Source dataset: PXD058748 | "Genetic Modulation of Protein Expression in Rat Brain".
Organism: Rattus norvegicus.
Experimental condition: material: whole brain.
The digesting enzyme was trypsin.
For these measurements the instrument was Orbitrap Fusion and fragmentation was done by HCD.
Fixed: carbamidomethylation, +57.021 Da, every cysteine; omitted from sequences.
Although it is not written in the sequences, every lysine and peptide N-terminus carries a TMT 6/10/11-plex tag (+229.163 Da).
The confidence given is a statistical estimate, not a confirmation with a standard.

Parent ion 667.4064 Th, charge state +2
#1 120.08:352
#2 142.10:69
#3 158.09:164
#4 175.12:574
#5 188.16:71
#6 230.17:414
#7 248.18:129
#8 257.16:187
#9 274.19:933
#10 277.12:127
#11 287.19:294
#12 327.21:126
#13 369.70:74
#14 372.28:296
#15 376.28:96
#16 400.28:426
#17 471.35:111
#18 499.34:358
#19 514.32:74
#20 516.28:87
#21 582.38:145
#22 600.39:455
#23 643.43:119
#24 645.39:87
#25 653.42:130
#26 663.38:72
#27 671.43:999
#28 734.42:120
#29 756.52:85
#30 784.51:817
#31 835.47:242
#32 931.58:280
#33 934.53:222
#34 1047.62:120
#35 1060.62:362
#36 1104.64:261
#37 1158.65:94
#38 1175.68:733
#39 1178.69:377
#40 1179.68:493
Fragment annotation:
ion	m/z
y_1+ +R	175.12
y_2+ +V	274.19
y_5+ +LFE	663.38
y_6+ +A	734.42
y_7+ +T	835.47
y_8+ +V	934.53
y_9+ +L	1047.62
b_1+ +G	287.19
b_2+ +L	400.28
b_3+ +V	499.34
b_4+ +T	600.39
b_5+ +A	671.43
b_6+ +L	784.51
b_7+ +F	931.58
b_8+ +E	1060.62
y_1-NH3+	158.09
y_2-NH3+	257.16
b_4-H2O+	582.38
b_5-H2O+	653.42
a_2+	372.28
a_3+	471.35
a_5+	643.43
a_6+	756.52
int FE	277.12
Imm-F	120.08
intact tag	230.17
Candidates, best first:
1. GLVTALFEVR (confident)
Mods: only the fixed ones
Cleavages seen: 9 of 9
Order not shown by the fragments: none